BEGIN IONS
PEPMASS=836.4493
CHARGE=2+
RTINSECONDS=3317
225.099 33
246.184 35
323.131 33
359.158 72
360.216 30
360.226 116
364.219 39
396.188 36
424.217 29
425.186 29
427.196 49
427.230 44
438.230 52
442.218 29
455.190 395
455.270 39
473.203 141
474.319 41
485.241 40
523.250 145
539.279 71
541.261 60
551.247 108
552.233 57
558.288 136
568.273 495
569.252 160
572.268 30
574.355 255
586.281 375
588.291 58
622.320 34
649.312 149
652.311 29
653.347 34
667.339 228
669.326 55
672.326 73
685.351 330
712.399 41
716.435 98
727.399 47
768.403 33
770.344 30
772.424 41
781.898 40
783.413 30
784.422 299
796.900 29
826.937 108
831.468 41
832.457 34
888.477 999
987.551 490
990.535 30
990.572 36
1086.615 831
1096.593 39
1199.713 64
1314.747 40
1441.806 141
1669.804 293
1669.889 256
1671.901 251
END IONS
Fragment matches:
mz,ion
246.18,y2
359.16,b3
360.23,y3
455.19,b4-H2O
473.20,b4
558.29,a5
568.27,b5-H2O
569.25,b5-NH3
574.36,y5
586.28,b5
667.34,b6-H2O
685.35,b6
712.40,y14-H2O++
716.44,y7
784.42,b7
831.47,y8
888.48,y9
987.55,y10
1086.62,y11
1199.71,y12
1441.81,y14
1671.90,precursor
Call: ETQNIVVGDAATINVK - 0.99
Formula: C71H122N20O26 | Theoretical neutral mass: 1670.8839 Da | Matched intensity: 70% | Backbone bonds with an ion: 11 of 15 | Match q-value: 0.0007 | Neutral mass: 1670.884 Da | Order taken from the database: E1-T2, T12-I13, V15-K16

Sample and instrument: The sample was obtained from Flavobacterium johnsoniae. The sample: medium: CYE medium. Digestion of the proteins employed trypsin. Spectra from timsTOF Pro.